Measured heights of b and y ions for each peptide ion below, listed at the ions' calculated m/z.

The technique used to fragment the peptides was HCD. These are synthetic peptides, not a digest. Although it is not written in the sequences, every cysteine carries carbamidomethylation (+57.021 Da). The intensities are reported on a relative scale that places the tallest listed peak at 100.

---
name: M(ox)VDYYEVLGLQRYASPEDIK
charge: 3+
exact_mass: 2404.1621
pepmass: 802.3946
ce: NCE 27
msms:
  - mz: 147.113
    intensity: 18
    ann: "y1"
  - mz: 247.111
    intensity: 43
    ann: "b2"
  - mz: 260.197
    intensity: 39
    ann: "y2"
  - mz: 362.138
    intensity: 46
    ann: "b3"
  - mz: 375.224
    intensity: 7
    ann: "y3"
  - mz: 525.201
    intensity: 15
    ann: "b4"
  - mz: 539.780
    intensity: 5
    ann: "y9++"
  - mz: 601.319
    intensity: 11
    ann: "y5"
  - mz: 688.351
    intensity: 9
    ann: "y6"
  - mz: 688.862
    intensity: 35
    ann: "y12++"
  - mz: 745.404
    intensity: 26
    ann: "y13++"
  - mz: 794.938
    intensity: 25
    ann: "y14++"
  - mz: 859.460
    intensity: 50
    ann: "y15++"
  - mz: 940.991
    intensity: 56
    ann: "y16++"
  - mz: 1022.523
    intensity: 35
    ann: "y17++"
  - mz: 1080.036
    intensity: 100
    ann: "y18++"
  - mz: 1129.571
    intensity: 10
    ann: "y19++"
  - mz: 1130.036
    intensity: 14
    ann: "b19++"

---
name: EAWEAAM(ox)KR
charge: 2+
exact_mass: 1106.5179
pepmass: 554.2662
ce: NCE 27
msms:
  - mz: 175.119
    intensity: 8
    ann: "y1"
  - mz: 201.087
    intensity: 11
    ann: "b2"
  - mz: 296.665
    intensity: 3
    ann: "y5++"
  - mz: 303.214
    intensity: 5
    ann: "y2"
  - mz: 361.187
    intensity: 6
    ann: "y6++"
  - mz: 387.166
    intensity: 18
    ann: "b3"
  - mz: 450.249
    intensity: 9
    ann: "y3"
  - mz: 454.226
    intensity: 100
    ann: "y7++"
  - mz: 489.745
    intensity: 27
    ann: "y8++"
  - mz: 516.209
    intensity: 9
    ann: "b4"
  - mz: 521.286
    intensity: 33
    ann: "y4"
  - mz: 587.246
    intensity: 4
    ann: "b5"
  - mz: 592.324
    intensity: 66
    ann: "y5"
  - mz: 658.283
    intensity: 1
    ann: "b6"
  - mz: 721.366
    intensity: 54
    ann: "y6"
  - mz: 805.319
    intensity: 1
    ann: "b7"
  - mz: 907.445
    intensity: 20
    ann: "y7"
  - mz: 933.413
    intensity: 1
    ann: "b8"
  - mz: 978.483
    intensity: 1
    ann: "y8"

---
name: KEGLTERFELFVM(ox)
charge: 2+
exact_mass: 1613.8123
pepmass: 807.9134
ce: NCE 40
msms:
  - mz: 166.053
    intensity: 100
    ann: "y1"
  - mz: 258.145
    intensity: 9
    ann: "b2"
  - mz: 265.122
    intensity: 24
    ann: "y2"
  - mz: 315.166
    intensity: 3
    ann: "b3"
  - mz: 545.780
    intensity: 15
    ann: "b9++"
  - mz: 602.322
    intensity: 10
    ann: "b10++"
  - mz: 814.442
    intensity: 5
    ann: "b7"
  - mz: 1090.553
    intensity: 12
    ann: "b9"
  - mz: 1203.637
    intensity: 7
    ann: "b10"
  - mz: 1350.705
    intensity: 6
    ann: "b11"

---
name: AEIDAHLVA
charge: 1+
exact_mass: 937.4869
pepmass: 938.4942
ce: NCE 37
msms:
  - mz: 201.087
    intensity: 58
    ann: "b2"
  - mz: 314.171
    intensity: 11
    ann: "b3"
  - mz: 429.198
    intensity: 33
    ann: "b4"
  - mz: 439.266
    intensity: 9
    ann: "y4"
  - mz: 500.235
    intensity: 23
    ann: "b5"
  - mz: 637.294
    intensity: 100
    ann: "b6"
  - mz: 750.378
    intensity: 25
    ann: "b7"

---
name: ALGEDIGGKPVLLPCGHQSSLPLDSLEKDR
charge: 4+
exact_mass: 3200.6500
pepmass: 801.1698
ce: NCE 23
msms:
  - mz: 175.119
    intensity: 19
    ann: "y1"
  - mz: 185.128
    intensity: 31
    ann: "b2"
  - mz: 242.150
    intensity: 13
    ann: "b3"
  - mz: 371.193
    intensity: 11
    ann: "b4"
  - mz: 374.203
    intensity: 20
    ann: "y6++"
  - mz: 418.241
    intensity: 6
    ann: "y3"
  - mz: 431.717
    intensity: 5
    ann: "y7++"
  - mz: 469.751
    intensity: 5
    ann: "b10++"
  - mz: 486.219
    intensity: 17
    ann: "b5"
  - mz: 519.285
    intensity: 5
    ann: "b11++"
  - mz: 536.785
    intensity: 43
    ann: "y9++"
  - mz: 542.281
    intensity: 9
    ann: "y14+++"
  - mz: 547.283
    intensity: 13
    ann: "y4"
  - mz: 575.827
    intensity: 14
    ann: "b12++"
  - mz: 599.304
    intensity: 23
    ann: "b6"
  - mz: 632.369
    intensity: 18
    ann: "b13++"
  - mz: 646.983
    intensity: 100
    ann: "y17+++"
  - mz: 656.325
    intensity: 11
    ann: "b7"
  - mz: 680.359
    intensity: 8
    ann: "y12++"
  - mz: 684.677
    intensity: 11
    ann: "y18+++"
  - mz: 722.372
    intensity: 5
    ann: "y19+++"
  - mz: 744.389
    intensity: 17
    ann: "y13++"
  - mz: 747.400
    intensity: 21
    ann: "y6"
  - mz: 755.395
    intensity: 50
    ann: "y20+++"
  - mz: 760.911
    intensity: 7
    ann: "b15++"
  - mz: 841.429
    intensity: 26
    ann: "y15++"
  - mz: 841.441
    intensity: 26
    ann: "b9"
  - mz: 849.451
    intensity: 6
    ann: "y23+++"
  - mz: 857.951
    intensity: 9
    ann: "b17++"
  - mz: 862.427
    intensity: 13
    ann: "y7"
  - mz: 868.458
    intensity: 56
    ann: "y24+++"
  - mz: 921.444
    intensity: 14
    ann: "y16++"
  - mz: 944.496
    intensity: 24
    ann: "y26+++"
  - mz: 965.496
    intensity: 10
    ann: "b19++"
  - mz: 969.971
    intensity: 83
    ann: "y17++"
  - mz: 987.510
    intensity: 7
    ann: "y27+++"
  - mz: 1006.517
    intensity: 65
    ann: "y28+++"
  - mz: 1009.853
    intensity: 7
    ann: "b29+++"
  - mz: 1026.513
    intensity: 10
    ann: "y18++"
  - mz: 1065.554
    intensity: 18
    ann: "b21++"
  - mz: 1072.563
    intensity: 22
    ann: "y9"
  - mz: 1150.647
    intensity: 12
    ann: "b12"
  - mz: 1181.115
    intensity: 16
    ann: "y21++"
  - mz: 1263.731
    intensity: 16
    ann: "b13"

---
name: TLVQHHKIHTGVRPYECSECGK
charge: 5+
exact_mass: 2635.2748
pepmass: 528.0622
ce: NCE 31
msms:
  - mz: 147.113
    intensity: 24
    ann: "y1"
  - mz: 204.134
    intensity: 17
    ann: "y2"
  - mz: 215.139
    intensity: 72
    ann: "b2"
  - mz: 364.165
    intensity: 38
    ann: "y3"
  - mz: 493.208
    intensity: 19
    ann: "y4"
  - mz: 547.815
    intensity: 11
    ann: "b9++"
  - mz: 560.580
    intensity: 19
    ann: "y14+++"
  - mz: 580.240
    intensity: 32
    ann: "y5"
  - mz: 598.275
    intensity: 22
    ann: "y15+++"
  - mz: 633.011
    intensity: 16
    ann: "b16+++"
  - mz: 640.973
    intensity: 18
    ann: "y16+++"
  - mz: 686.660
    intensity: 73
    ann: "y17+++"
  - mz: 721.314
    intensity: 40
    ann: "y12++"
  - mz: 732.346
    intensity: 100
    ann: "y18+++"
  - mz: 740.270
    intensity: 14
    ann: "y6"
  - mz: 771.837
    intensity: 52
    ann: "y13++"
  - mz: 840.367
    intensity: 22
    ann: "y14++"
  - mz: 896.909
    intensity: 10
    ann: "y15++"

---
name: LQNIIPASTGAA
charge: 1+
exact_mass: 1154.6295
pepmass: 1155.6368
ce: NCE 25
msms:
  - mz: 242.150
    intensity: 3
    ann: "b2"
  - mz: 319.161
    intensity: 1
    ann: "y4"
  - mz: 356.193
    intensity: 8
    ann: "b3"
  - mz: 406.193
    intensity: 2
    ann: "y5"
  - mz: 469.277
    intensity: 27
    ann: "b4"
  - mz: 574.283
    intensity: 100
    ann: "y7"
  - mz: 582.361
    intensity: 17
    ann: "b5"
  - mz: 679.414
    intensity: 1
    ann: "b6"
  - mz: 687.367
    intensity: 10
    ann: "y8"
  - mz: 750.451
    intensity: 4
    ann: "b7"
  - mz: 800.451
    intensity: 1
    ann: "y9"
  - mz: 837.483
    intensity: 3
    ann: "b8"
  - mz: 914.494
    intensity: 1
    ann: "y10"
  - mz: 938.531
    intensity: 3
    ann: "b9"
  - mz: 995.552
    intensity: 1
    ann: "b10"
  - mz: 1042.553
    intensity: 1
    ann: "y11"
  - mz: 1066.589
    intensity: 4
    ann: "b11"

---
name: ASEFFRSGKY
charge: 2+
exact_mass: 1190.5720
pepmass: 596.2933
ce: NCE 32
msms:
  - mz: 159.076
    intensity: 36
    ann: "b2"
  - mz: 182.081
    intensity: 27
    ann: "y1"
  - mz: 288.119
    intensity: 21
    ann: "b3"
  - mz: 310.176
    intensity: 10
    ann: "y2"
  - mz: 367.198
    intensity: 3
    ann: "y3"
  - mz: 379.203
    intensity: 1
    ann: "y6++"
  - mz: 435.187
    intensity: 4
    ann: "b4"
  - mz: 452.737
    intensity: 21
    ann: "y7++"
  - mz: 454.230
    intensity: 9
    ann: "y4"
  - mz: 505.756
    intensity: 7
    ann: "b9++"
  - mz: 517.259
    intensity: 29
    ann: "y8++"
  - mz: 560.775
    intensity: 50
    ann: "y9++"
  - mz: 610.331
    intensity: 28
    ann: "y5"
  - mz: 738.357
    intensity: 10
    ann: "b6"
  - mz: 757.399
    intensity: 79
    ann: "y6"
  - mz: 825.389
    intensity: 3
    ann: "b7"
  - mz: 882.410
    intensity: 18
    ann: "b8"
  - mz: 904.468
    intensity: 100
    ann: "y7"
  - mz: 1010.505
    intensity: 20
    ann: "b9"
  - mz: 1033.510
    intensity: 47
    ann: "y8"
  - mz: 1120.542
    intensity: 14
    ann: "y9"

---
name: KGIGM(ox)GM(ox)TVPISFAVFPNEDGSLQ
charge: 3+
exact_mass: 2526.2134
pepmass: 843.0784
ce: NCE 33
msms:
  - mz: 147.076
    intensity: 100
    ann: "y1"
  - mz: 260.160
    intensity: 25
    ann: "y2"
  - mz: 299.208
    intensity: 2
    ann: "b3"
  - mz: 404.214
    intensity: 2
    ann: "y4"
  - mz: 404.688
    intensity: 4
    ann: "b8++"
  - mz: 454.222
    intensity: 7
    ann: "b9++"
  - mz: 502.749
    intensity: 9
    ann: "b10++"
  - mz: 503.265
    intensity: 5
    ann: "b5"
  - mz: 559.291
    intensity: 7
    ann: "b11++"
  - mz: 560.286
    intensity: 3
    ann: "b6"
  - mz: 602.807
    intensity: 7
    ann: "b12++"
  - mz: 648.284
    intensity: 3
    ann: "y6"
  - mz: 676.341
    intensity: 6
    ann: "b13++"
  - mz: 707.321
    intensity: 3
    ann: "b7"
  - mz: 711.860
    intensity: 13
    ann: "b14++"
  - mz: 761.394
    intensity: 4
    ann: "b15++"
  - mz: 808.369
    intensity: 10
    ann: "b8"
  - mz: 859.379
    intensity: 35
    ann: "y8"
  - mz: 907.438
    intensity: 58
    ann: "b9"
  - mz: 1006.448
    intensity: 15
    ann: "y9"
  - mz: 1117.574
    intensity: 7
    ann: "b11"
  - mz: 1204.606
    intensity: 5
    ann: "b12"

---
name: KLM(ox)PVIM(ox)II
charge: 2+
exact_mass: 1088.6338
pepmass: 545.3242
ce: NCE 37
msms:
  - mz: 132.102
    intensity: 16
    ann: "y1"
  - mz: 242.186
    intensity: 2
    ann: "b2"
  - mz: 245.186
    intensity: 16
    ann: "y2"
  - mz: 293.175
    intensity: 17
    ann: "b5++"
  - mz: 349.717
    intensity: 3
    ann: "b6++"
  - mz: 389.222
    intensity: 20
    ann: "b3"
  - mz: 392.221
    intensity: 3
    ann: "y3"
  - mz: 423.235
    intensity: 3
    ann: "b7++"
  - mz: 486.274
    intensity: 3
    ann: "b4"
  - mz: 585.343
    intensity: 58
    ann: "b5"
  - mz: 698.427
    intensity: 100
    ann: "b6"
  - mz: 701.427
    intensity: 1
    ann: "y6"
  - mz: 845.462
    intensity: 20
    ann: "b7"
  - mz: 958.546
    intensity: 2
    ann: "b8"

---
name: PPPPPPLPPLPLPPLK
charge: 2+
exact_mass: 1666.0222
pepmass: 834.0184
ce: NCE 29
msms:
  - mz: 147.113
    intensity: 3
    ann: "y1"
  - mz: 195.113
    intensity: 10
    ann: "b2"
  - mz: 292.166
    intensity: 1
    ann: "b3"
  - mz: 357.250
    intensity: 5
    ann: "y3"
  - mz: 389.218
    intensity: 1
    ann: "b4"
  - mz: 454.302
    intensity: 22
    ann: "y4"
  - mz: 486.318
    intensity: 2
    ann: "y9++"
  - mz: 591.386
    intensity: 3
    ann: "y11++"
  - mz: 639.913
    intensity: 31
    ann: "y12++"
  - mz: 664.439
    intensity: 3
    ann: "y6"
  - mz: 688.439
    intensity: 36
    ann: "y13++"
  - mz: 736.966
    intensity: 100
    ann: "y14++"
  - mz: 785.492
    intensity: 30
    ann: "y15++"
  - mz: 971.629
    intensity: 3
    ann: "y9"
  - mz: 1003.598
    intensity: 2
    ann: "b10"
  - mz: 1181.766
    intensity: 2
    ann: "y11"
  - mz: 1213.734
    intensity: 5
    ann: "b12"
  - mz: 1278.818
    intensity: 9
    ann: "y12"
  - mz: 1375.871
    intensity: 4
    ann: "y13"
  - mz: 1472.924
    intensity: 8
    ann: "y14"

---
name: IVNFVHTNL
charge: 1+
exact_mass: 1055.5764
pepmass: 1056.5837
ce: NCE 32
msms:
  - mz: 213.160
    intensity: 10
    ann: "b2"
  - mz: 327.203
    intensity: 62
    ann: "b3"
  - mz: 347.193
    intensity: 5
    ann: "y3"
  - mz: 474.271
    intensity: 69
    ann: "b4"
  - mz: 484.251
    intensity: 100
    ann: "y4"
  - mz: 573.340
    intensity: 27
    ann: "b5"
  - mz: 583.320
    intensity: 16
    ann: "y5"
  - mz: 710.398
    intensity: 52
    ann: "b6"
  - mz: 730.388
    intensity: 7
    ann: "y6"
  - mz: 811.446
    intensity: 36
    ann: "b7"
  - mz: 844.431
    intensity: 10
    ann: "y7"
  - mz: 925.489
    intensity: 14
    ann: "b8"
  - mz: 943.500
    intensity: 8
    ann: "y8"